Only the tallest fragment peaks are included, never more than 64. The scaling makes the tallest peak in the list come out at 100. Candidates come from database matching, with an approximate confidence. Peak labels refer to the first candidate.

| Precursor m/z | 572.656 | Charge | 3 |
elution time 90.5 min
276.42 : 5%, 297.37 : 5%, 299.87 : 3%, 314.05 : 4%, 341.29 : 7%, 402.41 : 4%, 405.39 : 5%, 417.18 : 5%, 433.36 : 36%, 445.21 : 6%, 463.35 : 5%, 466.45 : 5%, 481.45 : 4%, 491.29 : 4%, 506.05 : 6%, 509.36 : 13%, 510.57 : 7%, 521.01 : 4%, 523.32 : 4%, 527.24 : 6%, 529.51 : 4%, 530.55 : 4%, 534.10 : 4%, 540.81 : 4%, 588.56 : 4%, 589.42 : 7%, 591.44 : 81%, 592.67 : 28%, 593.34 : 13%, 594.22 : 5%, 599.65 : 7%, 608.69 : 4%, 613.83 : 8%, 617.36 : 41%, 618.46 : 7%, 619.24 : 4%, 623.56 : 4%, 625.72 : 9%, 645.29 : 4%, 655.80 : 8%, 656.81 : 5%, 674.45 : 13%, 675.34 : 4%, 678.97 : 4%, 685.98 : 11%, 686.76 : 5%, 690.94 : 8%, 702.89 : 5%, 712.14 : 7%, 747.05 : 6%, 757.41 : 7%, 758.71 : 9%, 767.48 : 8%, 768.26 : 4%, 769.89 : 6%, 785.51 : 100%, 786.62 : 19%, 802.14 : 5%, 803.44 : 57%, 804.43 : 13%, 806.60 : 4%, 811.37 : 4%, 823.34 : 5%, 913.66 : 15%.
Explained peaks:
* 591.44 = y5
* 803.44 = y7
* 433.36 = b3
* 617.36 = b5
* 913.66 = b8
* 785.51 = b7 or b14++
* 618.46 = b5 M+1
* 804.43 = y7 M+1
Sequences that fit:
  RYLPSPAKPDPSIFK: very strong
PTMs: none
Calculated monoisotopic mass: 1714.9406 Da
Cleavages seen: 4 of 14
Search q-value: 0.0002

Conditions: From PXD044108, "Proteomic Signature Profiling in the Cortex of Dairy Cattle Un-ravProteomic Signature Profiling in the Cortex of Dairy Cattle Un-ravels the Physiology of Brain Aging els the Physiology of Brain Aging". Species: Bos taurus. Experimental condition: material: brain cortex; health: healthy; treatment: aged (16-24 years). The digesting enzyme was trypsin. MS/MS on LTQ Orbitrap, fragmentation by CID. The fragment scans are low resolution (about ±0.5 m/z).